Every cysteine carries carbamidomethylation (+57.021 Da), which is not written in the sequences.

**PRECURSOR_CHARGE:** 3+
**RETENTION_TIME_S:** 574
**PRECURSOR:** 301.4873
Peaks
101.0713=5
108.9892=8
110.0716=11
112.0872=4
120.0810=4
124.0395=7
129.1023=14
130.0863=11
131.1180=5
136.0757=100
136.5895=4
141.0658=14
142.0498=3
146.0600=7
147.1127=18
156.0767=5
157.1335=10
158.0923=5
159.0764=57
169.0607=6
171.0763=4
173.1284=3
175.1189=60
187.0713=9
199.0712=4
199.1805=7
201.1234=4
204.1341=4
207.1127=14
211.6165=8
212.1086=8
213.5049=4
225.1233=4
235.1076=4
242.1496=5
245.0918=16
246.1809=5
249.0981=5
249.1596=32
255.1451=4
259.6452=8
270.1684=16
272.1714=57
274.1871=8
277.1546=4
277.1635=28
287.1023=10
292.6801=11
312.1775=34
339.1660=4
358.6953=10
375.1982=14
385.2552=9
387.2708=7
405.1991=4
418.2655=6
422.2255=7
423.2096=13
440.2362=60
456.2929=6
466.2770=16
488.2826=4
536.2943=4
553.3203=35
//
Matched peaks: 175.1189 is y1+ +R; 312.1775 is y2+ +H; 440.2362 is y3+ +Q; 553.3203 is y4+ +L; 277.1635 is y4++; 358.6953 is y5++ +Y; 187.0713 is b2+ +DA; 158.0923 is y1-NH3+; 422.2255 is y3-H2O+; 423.2096 is y3-NH3+; 212.1086 is y3-NH3++; 536.2943 is y4-NH3+; 169.0607 is b2-H2O+; 159.0764 is a2+; 207.1127 is internal AY-CO; 235.1076 is internal AY; 242.1496 is internal LQ; 249.1596 is internal YL-CO; 277.1546 is internal YL; 101.0713 is imm Q; 110.0716 is imm H; 112.0872 is imm R-NH3; 136.0757 is imm Y
Candidate: DAYLQHR
Posterior probability: 99%
Precursor error: -0.6 ppm; Share of listed intensity explained: 59%; Residues whose order the peaks leave open: D1-A2

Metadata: Organism of origin: Legionella pneumophila. The peptides result from digestion with trypsin. How were the spectra acquired? On Q Exactive, using HCD.